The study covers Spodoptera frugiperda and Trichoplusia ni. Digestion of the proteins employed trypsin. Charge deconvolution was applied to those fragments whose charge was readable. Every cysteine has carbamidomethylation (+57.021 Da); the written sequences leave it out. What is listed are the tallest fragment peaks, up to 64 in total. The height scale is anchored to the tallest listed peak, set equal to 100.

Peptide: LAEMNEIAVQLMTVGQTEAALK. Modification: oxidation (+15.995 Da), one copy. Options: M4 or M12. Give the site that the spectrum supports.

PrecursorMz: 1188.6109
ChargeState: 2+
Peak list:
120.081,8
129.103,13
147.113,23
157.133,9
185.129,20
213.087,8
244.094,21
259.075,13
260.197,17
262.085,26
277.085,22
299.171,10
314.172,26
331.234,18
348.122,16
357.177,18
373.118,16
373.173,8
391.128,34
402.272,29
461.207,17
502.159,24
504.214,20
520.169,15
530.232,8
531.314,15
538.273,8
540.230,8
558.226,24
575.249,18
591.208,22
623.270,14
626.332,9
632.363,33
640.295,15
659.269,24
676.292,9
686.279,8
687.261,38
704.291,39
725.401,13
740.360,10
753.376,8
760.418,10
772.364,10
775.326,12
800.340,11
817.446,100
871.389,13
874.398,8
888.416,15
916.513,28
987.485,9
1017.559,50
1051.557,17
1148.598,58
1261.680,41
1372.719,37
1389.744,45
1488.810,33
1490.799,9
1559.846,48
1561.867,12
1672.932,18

The modification is located at M4, i.e. LAEM(+15.99)NEIAVQLMTVGQTEAALK. On the basis of y11 at 1148.598, y13 at 1389.744 and y15 at 1559.846, the site that fits is M4, not M12.

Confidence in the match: confident, 99%
Assigned peaks:
* 147.113 = y1
* 260.197 = y2
* 331.234 = y3
* 402.272 = y4
* 531.314 = y5
* 632.363 = y6
* 760.418 = y7
* 817.446 = y8
* 916.513 = y9
* 1017.559 = y10
* 1148.598 = y11
* 1261.680 = y12
* 1389.744 = y13
* 1488.810 = y14
* 1559.846 = y15
* 1672.932 = y16
* 185.129 = b2
* 314.172 = b3
* 461.207 = b4
* 575.249 = b5
* 704.291 = b6
* 888.416 = b8
* 987.485 = b9
* 129.103 = y1-H2O
* 1372.719 = y13-NH3
* 558.226 = b5-NH3
* 640.295 = b6-CH4SO
* 686.279 = b6-H2O
* 687.261 = b6-NH3
* 753.376 = b7-CH4SO
* 871.389 = b8-NH3
* 157.133 = a2
* 244.094 = int NE
* 259.075 = int EM(+15.99)-H2O
* 262.085 = int M(+15.99)N
* 277.085 = int EM(+15.99)
* 299.171 = int AVQ
* 348.122 = int AEM(+15.99)
* 357.177 = int NEI
* 373.118 = int EM(+15.99)N-H2O
* 373.173 = int TEAA
* 391.128 = int EM(+15.99)N
* 504.214 = int M(+15.99)NEI
* 520.169 = int EM(+15.99)NE